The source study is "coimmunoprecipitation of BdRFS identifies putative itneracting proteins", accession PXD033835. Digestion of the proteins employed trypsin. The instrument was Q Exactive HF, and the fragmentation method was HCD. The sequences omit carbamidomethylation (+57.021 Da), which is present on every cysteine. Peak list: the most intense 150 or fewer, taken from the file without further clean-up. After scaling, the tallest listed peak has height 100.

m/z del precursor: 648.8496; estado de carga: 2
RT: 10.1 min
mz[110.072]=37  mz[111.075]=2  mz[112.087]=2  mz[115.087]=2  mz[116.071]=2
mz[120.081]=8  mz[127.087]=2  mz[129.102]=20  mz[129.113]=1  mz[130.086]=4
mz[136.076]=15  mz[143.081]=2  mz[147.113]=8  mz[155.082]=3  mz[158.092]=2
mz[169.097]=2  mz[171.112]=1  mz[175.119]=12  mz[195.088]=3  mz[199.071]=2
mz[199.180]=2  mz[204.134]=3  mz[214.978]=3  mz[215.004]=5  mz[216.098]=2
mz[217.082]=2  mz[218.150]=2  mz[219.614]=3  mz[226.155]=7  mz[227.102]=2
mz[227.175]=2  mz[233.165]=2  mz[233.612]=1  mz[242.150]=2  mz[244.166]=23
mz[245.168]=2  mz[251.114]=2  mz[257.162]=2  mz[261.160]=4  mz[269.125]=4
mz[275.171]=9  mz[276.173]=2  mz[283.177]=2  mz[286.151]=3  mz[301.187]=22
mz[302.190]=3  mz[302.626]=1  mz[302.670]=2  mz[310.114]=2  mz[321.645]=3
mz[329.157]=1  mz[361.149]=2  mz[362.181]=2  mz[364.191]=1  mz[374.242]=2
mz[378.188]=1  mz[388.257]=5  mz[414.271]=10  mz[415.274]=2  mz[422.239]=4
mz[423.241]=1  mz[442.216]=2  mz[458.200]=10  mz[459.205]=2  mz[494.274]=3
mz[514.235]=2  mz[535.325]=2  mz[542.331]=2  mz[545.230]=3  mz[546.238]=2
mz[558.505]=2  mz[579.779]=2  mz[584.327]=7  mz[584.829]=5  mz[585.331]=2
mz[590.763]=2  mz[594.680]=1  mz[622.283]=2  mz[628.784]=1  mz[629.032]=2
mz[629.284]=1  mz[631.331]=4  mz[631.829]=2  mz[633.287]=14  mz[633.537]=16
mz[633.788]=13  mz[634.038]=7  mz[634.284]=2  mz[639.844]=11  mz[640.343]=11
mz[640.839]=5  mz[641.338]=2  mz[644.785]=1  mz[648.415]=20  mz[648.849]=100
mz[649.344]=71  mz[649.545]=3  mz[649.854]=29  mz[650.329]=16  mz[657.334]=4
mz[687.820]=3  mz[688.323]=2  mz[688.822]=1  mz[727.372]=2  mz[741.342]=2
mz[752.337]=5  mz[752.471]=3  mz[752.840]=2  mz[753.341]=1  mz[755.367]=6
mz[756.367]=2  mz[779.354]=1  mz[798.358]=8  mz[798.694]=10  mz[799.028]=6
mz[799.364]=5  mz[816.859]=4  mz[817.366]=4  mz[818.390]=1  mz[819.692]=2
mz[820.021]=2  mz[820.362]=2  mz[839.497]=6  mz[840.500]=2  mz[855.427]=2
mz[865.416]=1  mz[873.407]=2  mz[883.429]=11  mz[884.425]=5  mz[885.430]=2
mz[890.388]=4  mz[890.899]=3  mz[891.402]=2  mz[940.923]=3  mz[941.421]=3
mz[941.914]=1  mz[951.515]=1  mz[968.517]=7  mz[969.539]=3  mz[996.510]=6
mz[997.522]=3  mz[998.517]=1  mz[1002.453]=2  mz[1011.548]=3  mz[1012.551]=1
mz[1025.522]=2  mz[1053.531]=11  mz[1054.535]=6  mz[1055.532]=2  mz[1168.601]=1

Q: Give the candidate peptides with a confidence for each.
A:
  ERGDSPLQLGPK	0.99

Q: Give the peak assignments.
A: 112.087 [imm(R-17)], 129.102 [y1-18], 129.113 [imm(R)], 130.086 [y1-17], 147.113 [y1], 226.155 [y2-18], 244.166 [y2], 245.168 [y2 isotope], 269.125 [b2-17], 283.177 [y3-18], 286.151 [b2], 301.187 [y3], 302.190 [y3 isotope], 321.645 [b6^2+], 329.157 [internal RGD], 378.188 [b7^2+], 414.271 [y4], 415.274 [y4 isotope], 442.216 [b8^2+], 458.200 [b4], 459.205 [b4 isotope], 542.331 [y5], 545.230 [b5], 546.238 [b5 isotope], 584.327 [y11^2+], 584.829 [y11^2+ isotope], 585.331 [y11^2+ 2nd isotope], 639.844 [prec-18^2+], 640.343 [prec-18^2+ isotope], 640.839 [prec-18^2+ 2nd isotope], 641.338 [prec-18^2+ 3rd isotope], 648.849 [prec^2+], 727.372 [a7], 752.471 [y7], 755.367 [b7], 756.367 [b7 isotope], 839.497 [y8], 840.500 [y8 isotope], 855.427 [a8], 865.416 [b8-18], 883.429 [b8], 884.425 [b8 isotope], 885.430 [b8 2nd isotope], 968.517 [a9], 996.510 [b9], 1011.548 [y10], 1012.551 [y10 isotope], 1053.531 [b10], 1054.535 [b10 isotope], 1055.532 [b10 2nd isotope]

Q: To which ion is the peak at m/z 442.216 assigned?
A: m/z 442.216 represents b8^2+, namely the first 8 residues (ERGDSPLQ), charge 2+.

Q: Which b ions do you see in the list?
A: b2, b4, b5, b6, b7, b8, b9 and b10.